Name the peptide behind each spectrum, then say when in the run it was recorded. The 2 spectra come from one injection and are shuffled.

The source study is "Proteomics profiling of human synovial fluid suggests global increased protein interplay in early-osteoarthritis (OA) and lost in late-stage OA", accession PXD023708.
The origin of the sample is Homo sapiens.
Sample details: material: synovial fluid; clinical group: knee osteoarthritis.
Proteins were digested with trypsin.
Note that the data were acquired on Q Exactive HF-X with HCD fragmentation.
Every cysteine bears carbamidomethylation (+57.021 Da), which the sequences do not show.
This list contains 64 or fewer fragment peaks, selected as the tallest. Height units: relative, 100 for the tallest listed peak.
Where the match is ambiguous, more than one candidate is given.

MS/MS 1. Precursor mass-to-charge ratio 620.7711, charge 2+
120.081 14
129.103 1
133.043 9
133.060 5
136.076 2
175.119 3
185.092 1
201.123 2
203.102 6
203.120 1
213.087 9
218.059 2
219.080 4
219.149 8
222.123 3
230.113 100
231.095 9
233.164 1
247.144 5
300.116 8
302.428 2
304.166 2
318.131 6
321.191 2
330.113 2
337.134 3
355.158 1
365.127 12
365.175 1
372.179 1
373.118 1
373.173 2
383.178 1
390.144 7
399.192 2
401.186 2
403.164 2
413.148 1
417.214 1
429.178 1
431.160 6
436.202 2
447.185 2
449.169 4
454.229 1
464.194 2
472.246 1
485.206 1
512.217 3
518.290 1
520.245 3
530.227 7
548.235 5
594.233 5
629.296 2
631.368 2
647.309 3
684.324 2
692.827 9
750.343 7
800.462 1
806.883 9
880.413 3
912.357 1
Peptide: TESMVVFGCPN
Conf.: very high
Annotated peaks: y2 230.11, imm F 120.08, int. FGC 365.13, b2-H2O 213.09, b2 231.10, imm C(cam) 133.04, int. VF-CO 219.15, b3-H2O 300.12, b5-H2O 530.23, y3 390.14, b4-H2O 431.16, a2 203.10, b3 318.13, b5 548.24, int. VF 247.14, y5 594.23, y1 133.06, b4 449.17, int. SM 219.08, b6 647.31, a5 520.25, int. VFGC 464.19, b6-H2O 629.30, int. GC 218.06, int. VFG 304.17, int. SMVV 417.21, y3-NH3 373.12
RT: 74.0 min

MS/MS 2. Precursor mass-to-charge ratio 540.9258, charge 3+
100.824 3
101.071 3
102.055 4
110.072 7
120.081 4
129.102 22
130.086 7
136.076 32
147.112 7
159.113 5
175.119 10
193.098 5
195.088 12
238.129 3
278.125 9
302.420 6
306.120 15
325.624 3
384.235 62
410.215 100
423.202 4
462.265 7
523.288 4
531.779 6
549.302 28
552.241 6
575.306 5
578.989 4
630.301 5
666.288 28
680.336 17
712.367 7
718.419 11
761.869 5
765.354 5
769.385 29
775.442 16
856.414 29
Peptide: GHLDENVSGYSSSLR
Conf.: very high
Annotated peaks: imm Y 136.08, y8 856.41, y7 769.39, y5 549.30, b6 666.29, b2 195.09, y1 175.12, y4 462.27, y6 712.37, imm H 110.07, b5 552.24, b7 765.35, imm E 102.06, b4 423.20
RT: 32.1 min